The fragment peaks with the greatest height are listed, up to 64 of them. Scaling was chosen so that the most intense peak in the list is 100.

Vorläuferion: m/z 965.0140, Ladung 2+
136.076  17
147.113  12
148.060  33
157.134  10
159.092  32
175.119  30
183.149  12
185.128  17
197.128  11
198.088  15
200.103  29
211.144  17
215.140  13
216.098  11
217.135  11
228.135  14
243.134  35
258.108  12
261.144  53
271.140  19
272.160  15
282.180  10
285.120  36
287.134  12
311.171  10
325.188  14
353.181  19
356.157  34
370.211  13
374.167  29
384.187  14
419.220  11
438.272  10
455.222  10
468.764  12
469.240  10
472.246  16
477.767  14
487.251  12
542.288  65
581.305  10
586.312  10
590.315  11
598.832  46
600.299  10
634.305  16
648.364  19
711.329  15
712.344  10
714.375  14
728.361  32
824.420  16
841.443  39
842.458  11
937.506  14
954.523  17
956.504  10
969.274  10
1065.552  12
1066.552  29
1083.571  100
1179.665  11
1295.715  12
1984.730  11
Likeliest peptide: QAAVTQELLEIVSGASALE (very high, 99%)
Calculated monoisotopic mass: 1928.0102 Da
Error: +1.7 ppm
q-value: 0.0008
Protein match: ATP synthase gamma chain, chloroplastic (AtpC, B7G0M9)
Position in protein: 351-369
Precursor neutral mass: 1928.013 Da
Order not shown by the fragments: Q1-A2, T5-E7, I11-V12, S13-A15, S16-A17
Peak assignments: 148.060: y1; 157.134: internal-AL-CO; 185.128: internal-AL; 198.088: internal-SGA-H2O; 200.103: b2; 216.098: internal-SGA; 243.134: y2-H2O; 258.108: internal-QE; 261.144: y2; 271.140: b3; 272.160: internal-AVT; 287.134: internal-GASA; 353.181: b4-NH3; 370.211: b4; 419.220: y4; 472.246: y5-H2O; 581.305: b6-H2O; 634.305: y7; 711.329: b7-NH3; 728.361: b7; 824.420: b8-NH3; 841.443: b8; 937.506: b9-NH3; 954.523: b9; 956.504: precursor-NH3²⁺; 1065.552: b10-H2O; 1066.552: b10-NH3; 1083.571: b10; 1295.715: b12

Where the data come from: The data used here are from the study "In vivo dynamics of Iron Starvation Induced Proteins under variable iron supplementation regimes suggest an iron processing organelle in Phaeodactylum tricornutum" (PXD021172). Species of origin: Phaeodactylum tricornutum. Sample conditions: material: cells. The digestion used trypsin. Which instrument? Q Exactive Plus.